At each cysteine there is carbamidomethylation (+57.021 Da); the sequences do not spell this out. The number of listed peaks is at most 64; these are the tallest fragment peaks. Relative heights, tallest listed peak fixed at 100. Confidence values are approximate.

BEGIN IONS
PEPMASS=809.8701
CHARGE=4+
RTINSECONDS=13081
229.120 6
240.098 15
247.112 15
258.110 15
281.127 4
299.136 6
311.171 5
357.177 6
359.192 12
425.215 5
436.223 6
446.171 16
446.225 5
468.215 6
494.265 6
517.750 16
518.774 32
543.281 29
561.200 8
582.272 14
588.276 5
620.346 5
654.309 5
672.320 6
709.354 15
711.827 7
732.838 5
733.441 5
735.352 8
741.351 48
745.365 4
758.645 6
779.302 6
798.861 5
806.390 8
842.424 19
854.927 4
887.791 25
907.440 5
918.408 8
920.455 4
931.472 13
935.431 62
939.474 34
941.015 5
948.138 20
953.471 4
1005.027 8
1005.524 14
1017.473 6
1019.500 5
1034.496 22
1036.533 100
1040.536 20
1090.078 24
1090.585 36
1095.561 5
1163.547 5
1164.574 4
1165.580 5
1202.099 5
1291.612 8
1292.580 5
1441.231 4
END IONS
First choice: NPVNYFAEVEQMAFDPSNM(+15.99)PPGIEPSPDK
Confidence: 99%
Chemical formula: C143H210N34O48S2; Calculated monoisotopic mass: 3235.4478 Da; Precursor mass error: +1.1 ppm; Intensity explained: 64%; Bond coverage: 18 of 28; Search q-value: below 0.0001; Protein: Catalase (Cat, P24270); Observed mass: 3235.451 Da
Peaks accounted for: 1036.533 (y10); 935.431 (b8); 741.351 (y14^2); 939.474 (y9); 518.774 (y10^2); 543.281 (y5); 1034.496 (b9); 842.424 (y8); 446.171 (int. PSNM(+15.99)); 240.098 (int. EQ-H2O); 258.110 (int. EQ); 709.354 (y14-CH4SO^2); 359.192 (y3); 1291.612 (b11); 806.390 (b7); 918.408 (b8-NH3); 735.352 (b6); 494.265 (int. PPGIE); 1017.473 (b9-NH3); 357.177 (int. VEQ); 229.120 (int. EV); 672.320 (y6); 299.136 (int. PSN); 425.215 (b4); 1019.500 (y10-NH3); 798.861 (y15^2); 1163.547 (b10); 654.309 (y6-H2O); 446.225 (y4); 311.171 (b3); 588.276 (b5); 732.838 (y14-NH3^2); 281.127 (int. PSN-H2O)

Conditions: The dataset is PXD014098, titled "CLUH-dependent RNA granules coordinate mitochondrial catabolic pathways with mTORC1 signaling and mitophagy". Sampled organism(s): Mus musculus. Proteins extracted in 4% SDS, acetone precipitated, reduced/alkylated, LysC/trypsin digested, SDB-RPS StageTip desalted; Easy nLC 1000 with 50 cm C18 column, 240 min gradient, Q Exactive Plus DDA top10 HCD; MaxQuant LFQ. Recorded for this sample: material: primary hepatocytes; genotype: liver-specific Cluh knockout. Cleavage enzyme: trypsin. Fragmentation type: HCD.